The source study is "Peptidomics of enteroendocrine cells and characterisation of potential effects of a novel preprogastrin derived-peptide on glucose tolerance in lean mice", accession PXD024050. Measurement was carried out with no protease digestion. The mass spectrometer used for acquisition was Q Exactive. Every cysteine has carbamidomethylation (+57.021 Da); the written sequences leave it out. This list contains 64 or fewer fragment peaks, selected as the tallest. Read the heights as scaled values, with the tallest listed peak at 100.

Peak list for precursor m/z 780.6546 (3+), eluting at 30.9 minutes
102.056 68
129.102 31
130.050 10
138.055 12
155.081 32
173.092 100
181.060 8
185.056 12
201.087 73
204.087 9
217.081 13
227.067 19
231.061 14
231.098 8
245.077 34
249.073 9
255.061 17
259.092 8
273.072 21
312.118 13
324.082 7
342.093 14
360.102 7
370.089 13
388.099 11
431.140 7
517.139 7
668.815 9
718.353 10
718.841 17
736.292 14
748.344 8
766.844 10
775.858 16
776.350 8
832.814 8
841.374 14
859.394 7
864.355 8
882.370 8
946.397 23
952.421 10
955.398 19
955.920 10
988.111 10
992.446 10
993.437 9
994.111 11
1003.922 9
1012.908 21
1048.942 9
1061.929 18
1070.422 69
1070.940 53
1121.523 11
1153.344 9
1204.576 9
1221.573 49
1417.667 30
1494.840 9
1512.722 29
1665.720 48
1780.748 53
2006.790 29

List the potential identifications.
AEDDEDDDVDTKKQKTEEDD
Confidence: 99%

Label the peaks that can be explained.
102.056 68 imm. E
129.102 31 n/a
130.050 10 n/a
138.055 12 n/a
155.081 32 n/a
173.092 100 a(2)
181.060 8 n/a
185.056 12 n/a
201.087 73 b(2)
204.087 9 n/a
217.081 13 internal DT
227.067 19 internal ED-H2O
231.061 14 y(2)-H2O
231.098 8 internal TE
245.077 34 internal ED
249.073 9 y(2)
255.061 17 n/a
259.092 8 internal EE
273.072 21 n/a
312.118 13 n/a
324.082 7 n/a
342.093 14 n/a
360.102 7 y(3)-H2O
370.089 13 n/a
388.099 11 n/a
431.140 7 b(4)
517.139 7 n/a
668.815 9 y(11)^2
718.353 10 y(12)^2
718.841 17 n/a
736.292 14 y(6)
748.344 8 n/a
766.844 10 y(13)-H2O^2
775.858 16 y(13)^2
776.350 8 n/a
832.814 8 n/a
841.374 14 n/a
859.394 7 n/a
864.355 8 y(7)
882.370 8 y(15)-NH3^2
946.397 23 y(16)-H2O^2
952.421 10 n/a
955.398 19 y(16)^2
955.920 10 n/a
988.111 10 n/a
992.446 10 y(8)
993.437 9 n/a
994.111 11 n/a
1003.922 9 y(17)-H2O^2
1012.908 21 y(17)^2
1048.942 9 n/a
1061.929 18 y(18)-NH3^2
1070.422 69 y(18)^2
1070.940 53 n/a
1121.523 11 n/a
1153.344 9 n/a
1204.576 9 y(10)-NH3
1221.573 49 y(10)
1417.667 30 y(12)-H2O
1494.840 9 n/a
1512.722 29 n/a
1665.720 48 y(14)
1780.748 53 y(15)
2006.790 29 y(17)-H2O

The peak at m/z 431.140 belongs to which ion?
The identity of the m/z 431.140 peak is b(4): the first 4 residues (AEDD), charge 1+.